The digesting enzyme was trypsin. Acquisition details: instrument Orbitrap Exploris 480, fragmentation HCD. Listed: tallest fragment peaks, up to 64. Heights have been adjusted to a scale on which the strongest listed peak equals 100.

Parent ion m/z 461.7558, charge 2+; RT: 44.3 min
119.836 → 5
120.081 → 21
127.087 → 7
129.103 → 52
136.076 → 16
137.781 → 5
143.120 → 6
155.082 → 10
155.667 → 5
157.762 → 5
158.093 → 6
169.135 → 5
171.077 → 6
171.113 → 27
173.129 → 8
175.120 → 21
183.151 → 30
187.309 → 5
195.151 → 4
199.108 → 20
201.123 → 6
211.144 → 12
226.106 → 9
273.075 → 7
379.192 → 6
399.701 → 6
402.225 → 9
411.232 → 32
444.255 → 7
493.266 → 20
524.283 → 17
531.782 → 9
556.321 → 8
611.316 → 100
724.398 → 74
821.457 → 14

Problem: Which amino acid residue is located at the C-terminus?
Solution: Arginine [R].

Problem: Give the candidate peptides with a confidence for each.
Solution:
- TPLSFTTR [99%]

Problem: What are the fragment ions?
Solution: 120.081 is imm. F, 158.093 is y1-NH3, 171.113 is a2, 173.129 is int LS-CO, 175.120 is y1, 183.151 is int PL-CO, 199.108 is b2, 201.123 is int LS, 211.144 is int PL, 402.225 is y7-H2O++, 411.232 is y7++, 524.283 is y4, 611.316 is y5, 724.398 is y6, 821.457 is y7